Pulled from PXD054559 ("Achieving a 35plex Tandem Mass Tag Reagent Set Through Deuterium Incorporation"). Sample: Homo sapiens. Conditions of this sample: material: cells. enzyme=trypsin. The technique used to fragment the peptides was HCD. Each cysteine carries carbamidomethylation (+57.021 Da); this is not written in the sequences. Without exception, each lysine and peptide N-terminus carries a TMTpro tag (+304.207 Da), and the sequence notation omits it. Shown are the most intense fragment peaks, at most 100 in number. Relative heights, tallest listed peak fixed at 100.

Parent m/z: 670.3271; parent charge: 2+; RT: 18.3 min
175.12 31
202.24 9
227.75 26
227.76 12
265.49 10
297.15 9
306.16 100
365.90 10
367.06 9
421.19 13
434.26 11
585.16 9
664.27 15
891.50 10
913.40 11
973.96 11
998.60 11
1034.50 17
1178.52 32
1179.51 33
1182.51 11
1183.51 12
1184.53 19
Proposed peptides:
#1 EIENEDMR - almost certain
PTMs: only the fixed ones | Elemental formula: C48[13C]7H91N13[15N]2O21S | Monoisotopic mass: 1338.6410 Da | Precursor mass error: -1.0 ppm | Bonds covered: 4 of 7 | Organism: Homo sapiens | Observed mass: 1338.640 Da | Order not fixed by the main ion series: E1-E3, N4-E5
Peaks accounted for:
ion	m/z
y1	175.12
y2	306.16
y3	421.19
y5	664.27
b6	1034.50